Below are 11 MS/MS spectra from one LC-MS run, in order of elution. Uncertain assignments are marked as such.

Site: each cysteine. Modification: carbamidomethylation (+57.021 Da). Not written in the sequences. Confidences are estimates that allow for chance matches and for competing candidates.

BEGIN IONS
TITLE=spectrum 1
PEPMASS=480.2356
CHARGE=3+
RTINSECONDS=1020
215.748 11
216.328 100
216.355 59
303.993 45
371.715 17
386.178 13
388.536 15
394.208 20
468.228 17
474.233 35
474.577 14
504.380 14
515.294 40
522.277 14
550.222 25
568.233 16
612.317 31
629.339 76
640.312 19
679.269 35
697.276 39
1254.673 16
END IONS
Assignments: y_4 at 515.294; y_5 +N at 629.339; y_6²⁺ +I at 371.715; y_9²⁺ +TAE at 522.277; y_10³⁺ +H at 394.208; b_5 at 568.233; b_6 +E at 697.276; y_5-NH3 at 612.317; b_5-H2O at 550.222; b_6-H2O at 679.269; precursor-H2O³⁺ at 474.233; internal-NDR at 386.178
What it could be:
1. EEHTAEINDRPK: 0.90
Calculated monoisotopic mass: 1437.6848 Da
Bonds covered: 6 of 11

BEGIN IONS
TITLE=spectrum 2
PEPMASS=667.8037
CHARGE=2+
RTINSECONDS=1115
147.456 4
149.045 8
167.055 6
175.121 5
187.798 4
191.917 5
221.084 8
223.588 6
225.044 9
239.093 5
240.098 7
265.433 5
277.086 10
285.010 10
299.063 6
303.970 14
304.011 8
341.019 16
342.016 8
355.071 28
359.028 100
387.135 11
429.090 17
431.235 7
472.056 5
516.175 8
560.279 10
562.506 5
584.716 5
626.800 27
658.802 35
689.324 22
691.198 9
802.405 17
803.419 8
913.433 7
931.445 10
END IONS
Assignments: y_1 +R at 175.121; y_3 +QQ at 431.235; y_4 +E at 560.279; y_5 +E at 689.324; y_6 +L at 802.405; y_7 +E at 931.445; y_7-H2O at 913.433; b_2-NH3 at 240.098; b_3-NH3 at 387.135; b_4-NH3 at 516.175; precursor-H2O²⁺ at 658.802
What it could be:
1. QQM(ox)ELEEQQR: 0.99
Calculated monoisotopic mass: 1333.5932 Da
Bonds covered: 6 of 9

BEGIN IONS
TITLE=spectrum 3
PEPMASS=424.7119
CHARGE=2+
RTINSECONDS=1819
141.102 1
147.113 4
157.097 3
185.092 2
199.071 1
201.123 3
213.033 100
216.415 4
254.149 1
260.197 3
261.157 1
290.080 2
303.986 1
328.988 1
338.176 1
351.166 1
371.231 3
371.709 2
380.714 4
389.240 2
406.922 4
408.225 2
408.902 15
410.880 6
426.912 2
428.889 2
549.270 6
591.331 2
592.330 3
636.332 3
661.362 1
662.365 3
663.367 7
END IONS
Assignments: y_1 +K at 147.113; y_2 +I at 260.197; y_3 +E at 389.240; y_4 +C at 549.270; y_3-H2O at 371.231
What it could be:
1. EGLCEIK: 0.90
Calculated monoisotopic mass: 847.4110 Da
Bonds covered: 4 of 6

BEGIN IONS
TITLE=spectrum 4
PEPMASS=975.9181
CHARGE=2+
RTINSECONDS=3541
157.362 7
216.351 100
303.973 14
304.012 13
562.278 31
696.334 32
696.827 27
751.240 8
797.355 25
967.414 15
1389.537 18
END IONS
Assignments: y_4 at 562.278; y_11²⁺ at 696.334; y_13²⁺ +SD at 797.355; b_12 at 1389.537; precursor-NH3²⁺ at 967.414
What it could be:
1. (ac)-AEDSDMRNELADMQQR: 0.60

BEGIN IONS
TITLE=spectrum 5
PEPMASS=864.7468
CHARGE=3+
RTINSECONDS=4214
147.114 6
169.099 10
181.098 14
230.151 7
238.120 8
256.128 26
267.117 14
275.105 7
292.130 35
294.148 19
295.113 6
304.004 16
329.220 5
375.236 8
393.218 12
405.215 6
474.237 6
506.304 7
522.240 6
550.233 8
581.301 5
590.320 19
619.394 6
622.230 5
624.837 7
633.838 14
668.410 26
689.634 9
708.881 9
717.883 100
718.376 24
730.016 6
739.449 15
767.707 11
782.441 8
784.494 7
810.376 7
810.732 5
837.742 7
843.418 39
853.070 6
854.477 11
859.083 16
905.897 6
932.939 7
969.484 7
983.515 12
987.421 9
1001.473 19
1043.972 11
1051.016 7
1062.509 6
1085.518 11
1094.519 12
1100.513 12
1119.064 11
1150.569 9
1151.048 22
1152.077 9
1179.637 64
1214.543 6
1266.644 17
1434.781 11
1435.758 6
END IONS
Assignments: y_1 +K at 147.114; y_2 +M(ox) at 294.148; y_3 +V at 393.218; y_4 +L at 506.304; y_5 +L at 619.394; y_6 +Y at 782.441; y_15²⁺ at 932.939; y_16²⁺ +H at 1001.473; y_17²⁺ +V at 1051.016; y_18²⁺ +S at 1094.519; y_18³⁺ at 730.016; y_19²⁺ +L at 1151.048; y_19³⁺ at 767.707; b_2 +YQ at 292.130; b_3 +L at 405.215; b_9 at 1085.518; b_15²⁺ at 905.897; b_16²⁺ +Y at 987.421; b_17²⁺ +L at 1043.972; b_18²⁺ +L at 1100.513; y_2-CH4SO at 230.151; y_3-CH4SO at 329.220; y_19-CH4SO²⁺ at 1119.064; b_2-NH3 at 275.105; b_4-H2O at 474.237; b_20-H2O²⁺ at 1214.543; precursor-CH4SO³⁺ at 843.418; precursor-NH3³⁺ at 859.083
What it could be:
1. YQLSVHELDESEENHYLLVM(ox)K: 0.99
Calculated monoisotopic mass: 2591.2214 Da
Bonds covered: 12 of 20

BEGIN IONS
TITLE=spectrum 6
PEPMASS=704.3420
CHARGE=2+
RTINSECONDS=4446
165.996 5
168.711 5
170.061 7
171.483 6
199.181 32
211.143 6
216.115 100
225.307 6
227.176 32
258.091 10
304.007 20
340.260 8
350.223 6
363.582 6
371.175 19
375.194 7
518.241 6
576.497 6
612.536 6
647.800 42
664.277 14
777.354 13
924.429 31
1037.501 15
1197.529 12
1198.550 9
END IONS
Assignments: y_3 +NNK at 375.194; y_5 +CE at 664.277; y_6 +I at 777.354; y_7 +F at 924.429; y_8 +I at 1037.501; y_9 +C at 1197.529; y_10²⁺ +P at 647.800; b_2 +LP at 211.143; b_3 +C at 371.175; internal-PCIF at 518.241
What it could be:
1. LPCIFICENNK: 0.99
Calculated monoisotopic mass: 1406.6686 Da
Bonds covered: 7 of 10

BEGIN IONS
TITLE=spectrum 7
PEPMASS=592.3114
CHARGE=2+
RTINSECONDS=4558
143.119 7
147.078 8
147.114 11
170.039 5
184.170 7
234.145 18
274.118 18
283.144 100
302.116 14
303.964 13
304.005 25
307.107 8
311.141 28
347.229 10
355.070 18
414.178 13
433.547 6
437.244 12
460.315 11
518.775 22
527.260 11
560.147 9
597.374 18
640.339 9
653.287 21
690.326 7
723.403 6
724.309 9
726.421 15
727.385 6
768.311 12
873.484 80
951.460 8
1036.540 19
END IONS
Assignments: y_1 +K at 147.114; y_2 +S at 234.145; y_3 +L at 347.229; y_4 +L at 460.315; y_5 +H at 597.374; y_6 +E at 726.421; y_7 +F at 873.484; y_7²⁺ at 437.244; y_8 +Y at 1036.540; y_8²⁺ at 518.775; b_2 +FY at 311.141; b_5 +FEH at 724.309; a_2 at 283.144; internal-FEH at 414.178; internal-FEHL at 527.260
What it could be:
1. FYFEHLLSK: 0.99
Calculated monoisotopic mass: 1182.6073 Da
Bonds covered: 8 of 8

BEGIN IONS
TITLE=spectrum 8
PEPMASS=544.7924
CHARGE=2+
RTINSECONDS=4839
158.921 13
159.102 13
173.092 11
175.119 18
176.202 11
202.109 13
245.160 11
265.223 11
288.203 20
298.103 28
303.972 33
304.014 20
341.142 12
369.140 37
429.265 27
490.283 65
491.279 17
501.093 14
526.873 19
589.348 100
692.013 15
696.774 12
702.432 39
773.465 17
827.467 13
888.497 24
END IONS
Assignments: y_1 +R at 175.119; y_2 +L at 288.203; y_4 +AM at 490.283; y_5 +V at 589.348; y_6 +L at 702.432; y_7 +A at 773.465; y_8 +D at 888.497; b_3-H2O at 298.103; b_4-H2O at 369.140; a_2 at 173.092
What it could be:
1. EADALVAMLR: 0.99
Calculated monoisotopic mass: 1087.5696 Da
Bonds covered: 7 of 9

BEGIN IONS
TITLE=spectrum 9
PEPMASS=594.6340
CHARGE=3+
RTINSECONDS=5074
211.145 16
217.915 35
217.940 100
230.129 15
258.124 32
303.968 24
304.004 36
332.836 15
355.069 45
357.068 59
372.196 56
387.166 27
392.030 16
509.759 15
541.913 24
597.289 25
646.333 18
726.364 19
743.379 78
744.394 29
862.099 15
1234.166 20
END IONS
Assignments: y_5 at 646.333; y_6 +P at 743.379; y_6²⁺ at 372.196; b_2 +AW at 258.124; b_3 +E at 387.166; y_6-NH3 at 726.364; a_2 at 230.129
What it could be:
1. AWEPLIEEAPANQWK: 0.90
Calculated monoisotopic mass: 1780.8784 Da
Bonds covered: 4 of 14

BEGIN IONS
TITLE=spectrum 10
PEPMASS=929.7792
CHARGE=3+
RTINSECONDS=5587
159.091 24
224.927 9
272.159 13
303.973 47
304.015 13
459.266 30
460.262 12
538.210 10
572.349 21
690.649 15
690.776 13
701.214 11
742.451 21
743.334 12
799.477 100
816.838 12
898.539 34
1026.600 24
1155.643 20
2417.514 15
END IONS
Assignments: y_4 at 459.266; y_5 +I at 572.349; y_7 +GI at 742.451; y_8 +G at 799.477; y_9 +V at 898.539; y_10 +Q at 1026.600; y_11 +E at 1155.643; b_14²⁺ at 816.838
What it could be:
1. VTDDARENEMDENLEQVGGIIGNLR: 0.90
Calculated monoisotopic mass: 2786.3141 Da
Bonds covered: 7 of 24

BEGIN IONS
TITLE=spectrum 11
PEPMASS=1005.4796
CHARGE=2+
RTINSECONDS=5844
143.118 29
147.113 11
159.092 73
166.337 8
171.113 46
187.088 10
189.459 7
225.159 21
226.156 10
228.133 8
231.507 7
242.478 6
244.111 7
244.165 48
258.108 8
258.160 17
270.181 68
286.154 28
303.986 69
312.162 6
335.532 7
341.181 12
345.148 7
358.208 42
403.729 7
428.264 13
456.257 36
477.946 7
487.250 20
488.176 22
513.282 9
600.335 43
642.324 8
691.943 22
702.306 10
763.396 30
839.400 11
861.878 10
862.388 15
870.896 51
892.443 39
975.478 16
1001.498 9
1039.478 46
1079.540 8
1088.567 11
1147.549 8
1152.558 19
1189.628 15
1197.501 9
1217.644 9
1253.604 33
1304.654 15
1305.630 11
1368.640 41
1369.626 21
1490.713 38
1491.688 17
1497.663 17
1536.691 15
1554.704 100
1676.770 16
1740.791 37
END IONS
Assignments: y_1 +K at 147.113; y_2 +P at 244.165; y_3 +N at 358.208; y_4 +E at 487.250; y_5 +L at 600.335; y_6 +Y at 763.396; y_7 +E at 892.443; y_8 +M(ox) at 1039.478; y_9 +L at 1152.558; y_10 +T at 1253.604; y_11 +D at 1368.640; y_12 +E at 1497.663; y_13 +G at 1554.704; y_14 +W at 1740.791; y_14²⁺ at 870.896; b_2 +GI at 171.113; b_3 +V at 270.181; b_4 +W at 456.257; b_5 +G at 513.282; b_6 +E at 642.324; y_2-H2O at 226.156; y_3-NH3 at 341.181; y_8-CH4SO at 975.478; y_9-CH4SO at 1088.567; y_13-H2O at 1536.691; y_14-CH4SO at 1676.770; y_14-H2O²⁺ at 861.878; y_14-NH3²⁺ at 862.388; a_2 at 143.118; a_4 at 428.264; internal-VW-CO at 258.160; internal-VW at 286.154; internal-WGED at 488.176; immonium W at 159.092
What it could be:
1. GIVWGEDTLM(ox)EYLENPK: 0.99
Calculated monoisotopic mass: 2008.9452 Da
Bonds covered: 15 of 16

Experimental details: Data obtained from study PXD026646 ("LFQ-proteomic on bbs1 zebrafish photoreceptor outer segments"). Derived from Danio rerio. Outer segments isolated from dissected retinae, sucrose gradient enrichment, iST kit digestion (trypsin), iRT spike-in; nanoLC C18 (M-Class) on Q Exactive HF-X, DDA top20 HCD, label-free quantification. The sample was digested using trypsin. Method used for fragmentation: HCD.